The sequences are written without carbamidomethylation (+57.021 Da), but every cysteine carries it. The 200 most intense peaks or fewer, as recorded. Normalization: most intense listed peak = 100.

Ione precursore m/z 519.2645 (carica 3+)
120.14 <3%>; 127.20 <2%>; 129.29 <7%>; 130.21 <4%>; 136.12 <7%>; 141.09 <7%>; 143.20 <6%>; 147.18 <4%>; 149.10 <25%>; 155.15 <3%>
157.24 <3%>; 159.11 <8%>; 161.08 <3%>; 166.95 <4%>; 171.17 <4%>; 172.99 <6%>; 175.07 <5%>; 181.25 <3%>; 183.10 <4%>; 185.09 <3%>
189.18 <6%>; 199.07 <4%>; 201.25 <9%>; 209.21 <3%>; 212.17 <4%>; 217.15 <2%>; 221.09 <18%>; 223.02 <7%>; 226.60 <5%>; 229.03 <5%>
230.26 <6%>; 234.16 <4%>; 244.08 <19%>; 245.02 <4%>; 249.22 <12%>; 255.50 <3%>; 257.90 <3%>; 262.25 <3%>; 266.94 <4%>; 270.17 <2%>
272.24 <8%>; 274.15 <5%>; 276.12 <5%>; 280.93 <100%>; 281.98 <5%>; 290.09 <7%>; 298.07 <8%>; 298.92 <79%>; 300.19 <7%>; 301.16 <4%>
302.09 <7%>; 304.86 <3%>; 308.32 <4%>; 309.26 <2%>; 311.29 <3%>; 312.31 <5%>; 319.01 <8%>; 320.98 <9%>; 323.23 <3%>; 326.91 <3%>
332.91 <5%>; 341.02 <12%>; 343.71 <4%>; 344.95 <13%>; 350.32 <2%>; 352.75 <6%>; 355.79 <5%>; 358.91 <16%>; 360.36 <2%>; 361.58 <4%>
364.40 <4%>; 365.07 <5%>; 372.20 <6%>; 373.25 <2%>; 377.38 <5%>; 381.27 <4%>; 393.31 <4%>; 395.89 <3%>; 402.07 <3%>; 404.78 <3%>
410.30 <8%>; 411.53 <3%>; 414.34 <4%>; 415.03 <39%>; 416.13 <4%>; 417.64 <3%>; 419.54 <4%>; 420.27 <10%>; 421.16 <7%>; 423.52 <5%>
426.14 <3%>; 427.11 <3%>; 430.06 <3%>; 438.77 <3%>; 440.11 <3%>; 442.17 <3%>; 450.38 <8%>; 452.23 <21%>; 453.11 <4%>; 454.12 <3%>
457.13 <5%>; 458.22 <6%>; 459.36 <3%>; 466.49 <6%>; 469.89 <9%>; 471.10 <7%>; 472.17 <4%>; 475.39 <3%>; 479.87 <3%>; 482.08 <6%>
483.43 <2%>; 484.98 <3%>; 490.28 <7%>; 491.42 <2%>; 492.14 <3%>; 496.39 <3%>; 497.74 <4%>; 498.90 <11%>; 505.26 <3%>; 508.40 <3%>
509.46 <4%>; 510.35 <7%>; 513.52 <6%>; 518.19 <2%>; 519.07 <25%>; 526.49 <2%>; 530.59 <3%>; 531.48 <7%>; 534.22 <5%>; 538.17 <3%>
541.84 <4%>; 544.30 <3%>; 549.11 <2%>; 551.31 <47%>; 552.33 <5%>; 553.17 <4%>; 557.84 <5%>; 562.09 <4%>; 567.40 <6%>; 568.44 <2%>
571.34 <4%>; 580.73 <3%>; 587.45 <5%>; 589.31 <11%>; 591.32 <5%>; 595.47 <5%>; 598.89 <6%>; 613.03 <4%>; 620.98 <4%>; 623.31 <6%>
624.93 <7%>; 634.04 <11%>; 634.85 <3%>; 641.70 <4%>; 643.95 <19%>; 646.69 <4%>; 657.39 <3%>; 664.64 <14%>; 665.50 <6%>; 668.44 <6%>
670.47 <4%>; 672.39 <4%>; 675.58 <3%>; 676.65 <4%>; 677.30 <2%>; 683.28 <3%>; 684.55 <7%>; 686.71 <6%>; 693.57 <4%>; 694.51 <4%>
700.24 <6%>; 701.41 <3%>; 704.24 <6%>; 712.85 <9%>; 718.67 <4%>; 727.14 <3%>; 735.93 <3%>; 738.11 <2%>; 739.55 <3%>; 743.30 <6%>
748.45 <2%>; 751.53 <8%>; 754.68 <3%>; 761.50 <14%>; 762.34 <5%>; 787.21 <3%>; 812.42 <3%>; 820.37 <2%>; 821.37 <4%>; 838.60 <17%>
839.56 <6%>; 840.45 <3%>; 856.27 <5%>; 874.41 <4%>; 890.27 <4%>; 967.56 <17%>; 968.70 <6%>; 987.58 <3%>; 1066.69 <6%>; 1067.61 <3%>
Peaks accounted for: 147.18 y1 +K, 244.08 y2 +P, 381.27 y3 +H, 452.23 y4 +A, 551.31 y5 +V, 664.64 y6 +L, 751.53 y7 +S, 838.60 y8 +S, 967.56 y9 +E, 634.04 y12^2+ +AEV, 712.85 y14^2+ +GT, 189.18 b2 +MG, 490.28 b5 +TAE, 589.31 b6 +V, 453.11 y4 13C, 491.42 b5 13C, 552.33 y5 13C, 665.50 y6 13C, 839.56 y8 13C, 968.70 y9 13C
Possible peptides: {"MGTAEVESSLVAHPK": "confident"}
Modified residues: none | Molecular formula: C66H110N18O23S | Calculated monoisotopic mass: 1554.7712 Da | Precursor mass error: +0.3 ppm | Matched intensity: 17% | Bond coverage: 13 of 14 | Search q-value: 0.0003 | Organism: Methylorubrum extorquens | Observed mass: 1554.772 Da

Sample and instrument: The sample was obtained from Methylorubrum extorquens PA1. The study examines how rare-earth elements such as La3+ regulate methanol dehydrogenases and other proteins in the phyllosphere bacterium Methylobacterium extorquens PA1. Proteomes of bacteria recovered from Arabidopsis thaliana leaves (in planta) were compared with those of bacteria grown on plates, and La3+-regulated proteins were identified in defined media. Experimental condition: strain: PA1; material: bacterial cells. The digestion used trypsin. For these measurements the instrument was Orbitrap Fusion and fragmentation was done by HCD. The fragment scans are low resolution (about ±0.5 m/z).